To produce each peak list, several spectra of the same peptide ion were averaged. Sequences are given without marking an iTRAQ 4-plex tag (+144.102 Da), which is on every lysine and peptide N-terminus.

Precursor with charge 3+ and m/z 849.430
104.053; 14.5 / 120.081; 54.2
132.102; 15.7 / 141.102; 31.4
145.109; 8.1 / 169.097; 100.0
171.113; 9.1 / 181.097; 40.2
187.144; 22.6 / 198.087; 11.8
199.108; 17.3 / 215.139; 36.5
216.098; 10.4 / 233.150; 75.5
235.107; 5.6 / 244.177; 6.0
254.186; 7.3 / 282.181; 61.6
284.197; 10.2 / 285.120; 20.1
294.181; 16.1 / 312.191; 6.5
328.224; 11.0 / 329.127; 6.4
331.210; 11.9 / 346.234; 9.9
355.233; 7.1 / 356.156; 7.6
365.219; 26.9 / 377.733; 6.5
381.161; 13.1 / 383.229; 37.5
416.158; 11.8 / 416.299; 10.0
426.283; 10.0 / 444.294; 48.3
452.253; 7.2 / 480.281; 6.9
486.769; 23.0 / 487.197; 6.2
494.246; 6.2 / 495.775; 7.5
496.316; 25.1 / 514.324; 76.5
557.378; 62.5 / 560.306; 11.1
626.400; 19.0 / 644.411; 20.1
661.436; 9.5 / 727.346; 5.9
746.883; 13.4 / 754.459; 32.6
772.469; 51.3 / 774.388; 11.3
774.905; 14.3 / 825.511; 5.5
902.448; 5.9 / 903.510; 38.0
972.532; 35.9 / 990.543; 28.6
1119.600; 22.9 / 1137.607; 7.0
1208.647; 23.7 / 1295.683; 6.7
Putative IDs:
1) VSILSQMSFASQS[Phospho]MPTIPALTL [80%]
2) VSILSQMSFAS[Phospho]QSMPTIPALTL [15%]
From protein: Dedicator of cytokinesis protein 2 (Dock2, Q8C3J5)
Ions assigned, taking the likeliest candidate:
m/z 132.102: y1 +L
m/z 233.150: y2 +T
m/z 346.234: y3 +L
m/z 514.324: y5 +PA
m/z 825.511: y8 +PTI
m/z 244.177: b1 +V
m/z 331.210: b2 +S
m/z 444.294: b3 +I
m/z 557.378: b4 +L
m/z 644.411: b5 +S
m/z 772.469: b6 +Q
m/z 903.510: b7 +M
m/z 990.543: b8 +S
m/z 1137.607: b9 +F
m/z 1208.647: b10 +A
m/z 1295.683: b11 +S
m/z 215.139: y2-H2O
m/z 328.224: y3-H2O
m/z 496.316: y5-H2O
m/z 426.283: b3-H2O
m/z 626.400: b5-H2O
m/z 754.459: b6-H2O
m/z 972.532: b8-H2O
m/z 1119.600: b9-H2O
m/z 416.299: a3
m/z 141.102: int(PA-CO)
m/z 169.097: int(PA)
m/z 171.113: int(PT-CO)
m/z 181.097: int(PT-H2O)
m/z 198.087: int(SQ-H2O)
m/z 199.108: int(PT)
m/z 216.098: int(SQ)
m/z 235.107: int(SF)
m/z 282.181: int(IPA)
m/z 294.181: int(PTI-H2O)
m/z 312.191: int(PTI)
m/z 383.229: int(TIPA)
m/z 480.281: int(PTIPA)
m/z 104.053: imm M
m/z 120.081: imm F
m/z 145.109: intact tag

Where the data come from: Taxon: Mus musculus. Fragmentation type: HCD.